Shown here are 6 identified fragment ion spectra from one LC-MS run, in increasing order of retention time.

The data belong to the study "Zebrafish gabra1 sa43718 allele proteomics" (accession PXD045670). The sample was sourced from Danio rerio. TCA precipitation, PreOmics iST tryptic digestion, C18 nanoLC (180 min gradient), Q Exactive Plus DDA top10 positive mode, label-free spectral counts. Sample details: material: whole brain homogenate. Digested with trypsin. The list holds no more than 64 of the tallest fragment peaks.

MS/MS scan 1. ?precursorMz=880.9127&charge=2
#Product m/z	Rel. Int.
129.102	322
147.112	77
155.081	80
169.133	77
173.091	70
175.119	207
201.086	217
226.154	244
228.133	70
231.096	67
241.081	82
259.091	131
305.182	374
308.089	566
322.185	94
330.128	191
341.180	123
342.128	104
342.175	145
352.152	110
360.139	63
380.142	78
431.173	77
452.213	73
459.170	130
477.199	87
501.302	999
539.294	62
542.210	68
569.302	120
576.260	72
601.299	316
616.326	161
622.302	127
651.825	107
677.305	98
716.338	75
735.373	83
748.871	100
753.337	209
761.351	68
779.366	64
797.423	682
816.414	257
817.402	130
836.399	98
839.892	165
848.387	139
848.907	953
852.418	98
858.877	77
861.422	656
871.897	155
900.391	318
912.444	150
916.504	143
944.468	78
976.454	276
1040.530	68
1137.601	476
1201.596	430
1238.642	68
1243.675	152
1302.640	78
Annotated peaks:
ion	m/z
p-CH4SO^2+	848.907
y9-CH4SO	797.423
y9	861.422
y12-CH4SO	1137.601
y12	1201.596
b8	900.391
y12^2+	601.299
y10	976.454
b2	201.086
y1	175.119
b3	330.128
p-H2O^2+	871.897
b4	459.170
y6	622.302
internal PKD	341.180
y12-CH4SO^2+	569.302
y13^2+	651.825
internal EET-H2O	342.128
y13	1302.640
a4	431.173
a2	173.091
b5-H2O	542.210
y13-CH4SO	1238.642
internal EET	360.139
Possible sequences:
1. AEEETPKDPAAAAGM[Oxidation]TR (99%)
Modifications: oxidation on M15 | Precursor error: +3.5 ppm | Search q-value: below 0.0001 | Order not shown by the fragments: A1-E2, P6-K7, P9-A11, A12-T16

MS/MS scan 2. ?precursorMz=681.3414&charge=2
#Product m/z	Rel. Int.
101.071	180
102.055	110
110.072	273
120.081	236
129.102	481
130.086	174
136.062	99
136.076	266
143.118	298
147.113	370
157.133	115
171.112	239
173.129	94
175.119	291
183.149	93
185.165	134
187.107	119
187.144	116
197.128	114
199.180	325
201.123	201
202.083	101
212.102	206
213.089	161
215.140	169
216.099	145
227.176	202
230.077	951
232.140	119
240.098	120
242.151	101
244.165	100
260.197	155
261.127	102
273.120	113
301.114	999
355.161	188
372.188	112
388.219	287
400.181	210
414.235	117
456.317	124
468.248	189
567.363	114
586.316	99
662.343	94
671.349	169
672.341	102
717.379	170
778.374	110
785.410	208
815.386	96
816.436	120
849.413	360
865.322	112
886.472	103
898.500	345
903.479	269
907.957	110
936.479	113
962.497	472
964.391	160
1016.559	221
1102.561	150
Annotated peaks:
ion	m/z
b3	301.114
b2	230.077
y1-H2O	129.102
y8	962.497
y1	147.113
y7	849.413
y8-CH4SO	898.500
b4	400.181
y7-CH4SO	785.410
Q immonium	101.071
y1-NH3	130.086
a3	273.120
y3-H2O	372.188
y6	778.374
a2	202.083
y5-CH4SO	586.316
Possible sequences:
1. DNAVLAQM[Oxidation]LQDK (99%)
Modifications: oxidation on M8 | Precursor error: +1.9 ppm | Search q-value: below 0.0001 | Order not shown by the fragments: D1-N2, Q7-D11

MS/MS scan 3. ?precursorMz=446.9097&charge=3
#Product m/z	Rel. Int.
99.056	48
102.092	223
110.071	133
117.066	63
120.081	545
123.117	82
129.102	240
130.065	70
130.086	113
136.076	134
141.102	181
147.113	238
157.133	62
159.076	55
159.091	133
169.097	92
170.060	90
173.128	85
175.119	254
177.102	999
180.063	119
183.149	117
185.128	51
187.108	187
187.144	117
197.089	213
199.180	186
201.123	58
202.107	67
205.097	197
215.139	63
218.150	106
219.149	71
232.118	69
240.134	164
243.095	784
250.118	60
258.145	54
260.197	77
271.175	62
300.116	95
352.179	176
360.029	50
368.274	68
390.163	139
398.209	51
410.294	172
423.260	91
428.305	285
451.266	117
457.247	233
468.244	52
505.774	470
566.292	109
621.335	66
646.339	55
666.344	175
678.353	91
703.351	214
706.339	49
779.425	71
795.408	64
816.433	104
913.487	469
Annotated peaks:
ion	m/z
y8^2+	505.774
y7	913.487
y1	175.119
y7^2+	457.247
y5	703.351
y5^2+	352.179
b3-H2O	240.134
Y immonium	136.076
H immonium	110.071
y3	451.266
y4	566.292
y6	816.433
a2	117.066
b3	258.145
Possible sequences:
1. GSIAPPIHDIYR (99%)
Modifications: none | Precursor error: -1.4 ppm | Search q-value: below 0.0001 | Order not shown by the fragments: G1-I3, I10-Y11

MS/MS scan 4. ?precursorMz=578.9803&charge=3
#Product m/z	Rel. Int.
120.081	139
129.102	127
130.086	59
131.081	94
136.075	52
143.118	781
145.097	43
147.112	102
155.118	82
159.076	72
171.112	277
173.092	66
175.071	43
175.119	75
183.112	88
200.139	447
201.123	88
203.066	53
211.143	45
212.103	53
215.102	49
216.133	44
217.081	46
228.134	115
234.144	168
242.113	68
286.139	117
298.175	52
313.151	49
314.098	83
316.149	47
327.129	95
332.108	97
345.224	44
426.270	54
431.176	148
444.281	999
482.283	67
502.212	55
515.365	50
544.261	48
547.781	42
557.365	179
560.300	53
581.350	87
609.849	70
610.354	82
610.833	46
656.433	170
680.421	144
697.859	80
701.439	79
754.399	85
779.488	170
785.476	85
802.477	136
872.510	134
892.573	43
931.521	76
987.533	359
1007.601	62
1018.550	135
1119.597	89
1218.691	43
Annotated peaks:
ion	m/z
a2	200.139
y7	802.477
y9	1018.550
y1-H2O	129.102
b2	228.134
y1	147.112
y10	1119.597
y14^2+	754.399
y13^2+	697.859
y8	931.521
y1-NH3	130.086
y10^2+	560.300
y4	515.365
y11^2+	610.833
Possible sequences:
1. NILSSTTSETGELRVK (99%)
Modifications: none | Precursor error: +1.8 ppm | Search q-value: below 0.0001 | Order not shown by the fragments: N1-I2, T10-E12, L13-V15

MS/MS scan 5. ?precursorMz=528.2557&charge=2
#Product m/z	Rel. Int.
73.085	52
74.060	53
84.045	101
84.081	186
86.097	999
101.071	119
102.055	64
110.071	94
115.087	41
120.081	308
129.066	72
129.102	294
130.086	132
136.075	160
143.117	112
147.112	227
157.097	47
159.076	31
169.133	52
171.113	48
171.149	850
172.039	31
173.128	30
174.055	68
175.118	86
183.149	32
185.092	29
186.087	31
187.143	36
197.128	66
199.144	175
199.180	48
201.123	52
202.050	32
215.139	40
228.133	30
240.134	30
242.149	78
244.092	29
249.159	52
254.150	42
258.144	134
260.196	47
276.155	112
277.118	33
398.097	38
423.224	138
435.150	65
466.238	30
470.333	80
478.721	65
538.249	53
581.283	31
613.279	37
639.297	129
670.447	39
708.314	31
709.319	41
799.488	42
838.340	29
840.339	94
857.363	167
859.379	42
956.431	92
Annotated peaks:
ion	m/z
F immonium	120.081
y1-H2O	129.102
y1	147.112
K-NH3 immonium	84.081
y1-NH3	130.086
y8	956.431
b2	197.128
y8^2+	478.721
T immonium	74.060
a2	169.133
y7	859.379
Possible sequences:
1. VPSDTFFDK (90%)
Modifications: none | Precursor error: -0.3 ppm | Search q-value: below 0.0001 | Order not shown by the fragments: S3-D8

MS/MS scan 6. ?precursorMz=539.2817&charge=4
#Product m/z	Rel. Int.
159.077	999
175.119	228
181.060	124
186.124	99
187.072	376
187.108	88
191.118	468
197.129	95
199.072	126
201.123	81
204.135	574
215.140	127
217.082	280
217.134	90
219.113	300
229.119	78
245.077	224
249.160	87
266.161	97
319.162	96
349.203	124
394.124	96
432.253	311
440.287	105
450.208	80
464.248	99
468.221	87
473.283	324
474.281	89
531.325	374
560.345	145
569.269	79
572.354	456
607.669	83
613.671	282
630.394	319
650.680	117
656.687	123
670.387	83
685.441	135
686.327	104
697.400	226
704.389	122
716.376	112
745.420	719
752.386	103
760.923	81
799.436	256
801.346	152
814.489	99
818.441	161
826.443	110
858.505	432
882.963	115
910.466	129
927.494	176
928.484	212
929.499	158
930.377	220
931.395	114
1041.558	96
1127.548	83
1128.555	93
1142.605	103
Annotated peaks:
ion	m/z
a2	159.077
y2	204.135
b2	187.072
y16^3+	613.671
y6	697.400
y8	927.494
y14-NH3^2+	818.441
y5	560.345
y8-NH3	910.466
y6^2+	349.203
y17^3+	656.687
y7	826.443
y2-H2O	186.124
y8^2+	464.248
y3	319.162
y2-NH3	187.108
y13-NH3^2+	760.923
Possible sequences:
1. DAESVDRVLELTEHKLDGK (99%)
Modifications: none | Precursor error: +0.6 ppm | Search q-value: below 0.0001 | Order not shown by the fragments: D1-A2, S4-L11, K15-L16, G18-K19